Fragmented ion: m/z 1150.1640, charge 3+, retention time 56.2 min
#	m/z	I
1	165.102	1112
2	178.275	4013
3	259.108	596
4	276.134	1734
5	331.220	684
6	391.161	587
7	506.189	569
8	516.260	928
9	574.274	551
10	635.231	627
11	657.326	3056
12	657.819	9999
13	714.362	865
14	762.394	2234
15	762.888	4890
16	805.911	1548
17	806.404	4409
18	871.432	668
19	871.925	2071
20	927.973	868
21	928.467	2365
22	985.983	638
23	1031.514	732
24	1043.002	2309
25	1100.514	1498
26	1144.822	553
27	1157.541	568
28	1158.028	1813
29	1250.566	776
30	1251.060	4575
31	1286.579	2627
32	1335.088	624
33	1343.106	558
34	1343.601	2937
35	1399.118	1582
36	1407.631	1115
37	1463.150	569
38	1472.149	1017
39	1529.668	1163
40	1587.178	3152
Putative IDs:
* FQDDEQNAGEDDNDIMSPLPADEEAELQ[+0.9840]RR (probable)
Molecular formula: C140H214N40O60S | Calculated mass: 3447.4645 Da | Error: +1.7 ppm | Intensity explained: 77% | Bonds covered: 19 of 29 | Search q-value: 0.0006 | Source protein: DNA replication licensing factor MCM3 (MCM3, P24279) | Residues: 808-837 | Precursor neutral mass: 3447.470 Da | Order taken from the database: F1-Q2, G9-E10, P20-D22, E23-Q28
Peak identities: 331.220 [y2] | 1031.514 [y8] | 516.260 [y8^2] | 657.819 [y11^2] | 714.362 [y12^2] | 762.888 [y13^2] | 806.404 [y14^2] | 871.925 [y15^2] | 928.467 [y16^2] | 985.983 [y17^2] | 1043.002 [y18^2] | 1100.514 [y19^2] | 1158.028 [y20^2] | 1251.060 [y22^2] | 1286.579 [y23^2] | 1343.601 [y24^2] | 1407.631 [y25^2] | 1472.149 [y26^2] | 1529.668 [y27^2] | 1587.178 [y28^2] | 276.134 [b2] | 391.161 [b3] | 506.189 [b4] | 635.231 [b5] | 1335.088 [y24-17^2] | 1399.118 [y25-17^2] | 1463.150 [y26-18^2] | 259.108 [b2-17]

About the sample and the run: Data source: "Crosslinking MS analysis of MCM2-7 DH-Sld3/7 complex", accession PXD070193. This sample is of Saccharomyces cerevisiae origin. The sample: run type: fraction series; material: purified MCM2-7 double hexamer-Sld3/Sld7 protein complex; treatment: BS3 crosslinking; dose: 5 mM BS3; extract: tryptic peptides, size exclusion enriched crosslinked peptides; fraction: SEC fraction 8. Digestion of the proteins employed trypsin. MS/MS acquired on Orbitrap Fusion Lumos.